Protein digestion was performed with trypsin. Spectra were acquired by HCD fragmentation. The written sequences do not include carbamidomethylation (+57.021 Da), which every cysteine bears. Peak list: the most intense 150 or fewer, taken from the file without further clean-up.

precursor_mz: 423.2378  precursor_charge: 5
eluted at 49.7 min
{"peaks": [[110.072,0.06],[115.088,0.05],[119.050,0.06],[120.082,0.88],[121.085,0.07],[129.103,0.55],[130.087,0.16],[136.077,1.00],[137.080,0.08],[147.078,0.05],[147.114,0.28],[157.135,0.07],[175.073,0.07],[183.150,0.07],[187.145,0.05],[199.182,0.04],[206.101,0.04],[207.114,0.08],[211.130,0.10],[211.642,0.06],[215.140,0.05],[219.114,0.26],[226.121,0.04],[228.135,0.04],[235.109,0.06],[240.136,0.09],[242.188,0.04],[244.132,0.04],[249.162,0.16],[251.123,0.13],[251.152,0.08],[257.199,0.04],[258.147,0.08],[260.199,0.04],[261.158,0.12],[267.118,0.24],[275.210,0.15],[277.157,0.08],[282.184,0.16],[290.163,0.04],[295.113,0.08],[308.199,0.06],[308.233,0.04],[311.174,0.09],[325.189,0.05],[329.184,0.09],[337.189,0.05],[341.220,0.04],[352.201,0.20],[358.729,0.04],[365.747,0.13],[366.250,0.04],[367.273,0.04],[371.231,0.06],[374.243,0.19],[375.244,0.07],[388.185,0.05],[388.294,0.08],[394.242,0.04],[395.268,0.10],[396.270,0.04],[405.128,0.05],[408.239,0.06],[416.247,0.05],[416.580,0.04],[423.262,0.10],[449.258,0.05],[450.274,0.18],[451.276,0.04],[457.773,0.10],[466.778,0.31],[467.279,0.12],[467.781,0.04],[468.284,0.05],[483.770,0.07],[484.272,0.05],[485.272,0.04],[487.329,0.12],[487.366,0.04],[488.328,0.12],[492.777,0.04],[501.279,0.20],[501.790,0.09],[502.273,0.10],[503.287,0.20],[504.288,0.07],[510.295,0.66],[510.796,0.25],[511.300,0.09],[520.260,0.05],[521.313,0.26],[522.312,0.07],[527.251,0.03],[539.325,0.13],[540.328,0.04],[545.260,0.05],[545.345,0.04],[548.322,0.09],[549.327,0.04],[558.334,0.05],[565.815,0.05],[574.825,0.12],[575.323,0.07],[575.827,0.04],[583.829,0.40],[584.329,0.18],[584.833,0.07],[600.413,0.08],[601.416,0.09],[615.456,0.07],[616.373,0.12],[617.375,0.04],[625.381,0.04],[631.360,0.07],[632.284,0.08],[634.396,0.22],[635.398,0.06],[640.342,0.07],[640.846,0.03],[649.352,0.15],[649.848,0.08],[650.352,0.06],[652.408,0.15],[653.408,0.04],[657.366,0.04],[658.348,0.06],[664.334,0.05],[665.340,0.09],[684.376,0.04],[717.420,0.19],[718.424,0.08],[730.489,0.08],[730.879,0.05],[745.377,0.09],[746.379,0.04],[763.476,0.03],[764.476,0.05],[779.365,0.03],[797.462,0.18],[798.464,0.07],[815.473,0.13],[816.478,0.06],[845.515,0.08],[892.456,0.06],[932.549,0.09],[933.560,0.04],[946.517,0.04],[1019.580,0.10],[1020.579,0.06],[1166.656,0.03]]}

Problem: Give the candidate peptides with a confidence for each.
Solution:
1. EKPLALYMFSSN[Deamidated]DKVIKK (99%)

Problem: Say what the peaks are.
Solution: 136.077 (Y immonium), 120.082 (F immonium), 510.295 (y9 2+), 129.103 (y1-H2O), 583.829 (y10 2+), 466.778 (y8 2+), 147.114 (y1), 521.313 (b5-H2O), 510.796 (y9 2+ isotope), 267.118 (internal-YM-CO), 634.396 (b6-H2O), 797.462 (b7-H2O), 450.274 (b4-H2O), 584.329 (y10 2+ isotope), 249.162 (internal-LY-CO), 130.087 (y1-NH3), 282.184 (internal-PLA), 649.352 (y11 2+), 275.210 (y2), 652.408 (b6), 815.473 (b7), 365.747 (y6 2+), 539.325 (b5), 261.158 (b5-H2O 2+), 467.279 (y8 2+ isotope), 574.825 (y10-H2O 2+), 1019.580 (y9), 395.268 (internal-PLAL), 457.773 (y8-H2O 2+), 932.549 (y8), 240.136 (b2-H2O), 511.300 (y9 2+ 2nd isotope), 207.114 (internal-FS-CO), 258.147 (b2), 388.294 (y3), 137.080 (Y immonium isotope), 277.157 (internal-LY), 730.489 (y6), 649.848 (y11 2+ isotope), 295.113 (internal-YM), 845.515 (y7), 615.456 (y5), 575.323 (y10-H2O 2+ isotope), 798.464 (b7-H2O isotope), 584.833 (y10 2+ 2nd isotope), 175.073 (internal-SS), 640.342 (y11-H2O 2+), 522.312 (b5-H2O isotope), 121.085 (F immonium isotope), 816.478 (b7 isotope), 235.109 (internal-FS), 1020.579 (y9 isotope), 635.398 (b6-H2O isotope), 408.239 (b7 2+), 650.352 (y11 2+ 2nd isotope), 558.334 (internal-PLALY), 405.128 (internal-SSN[Deamidated]D), 337.189 (b3-H2O), 730.879 (y12 2+), 147.078 (internal-SS-CO), 933.560 (y8 isotope), 242.188 (internal-IK), 257.199 (y2-H2O), 396.270 (internal-PLAL isotope), 366.250 (y6 2+ isotope), 653.408 (b6 isotope), 451.276 (b4-H2O isotope), 487.366 (y4), 244.132 (internal-DK), 575.827 (y10-H2O 2+ 2nd isotope), 540.328 (b5 isotope), 946.517 (b8), 467.781 (y8 2+ 2nd isotope), 308.233 (y5 2+), 640.846 (y11-H2O 2+ isotope), 1166.656 (y10)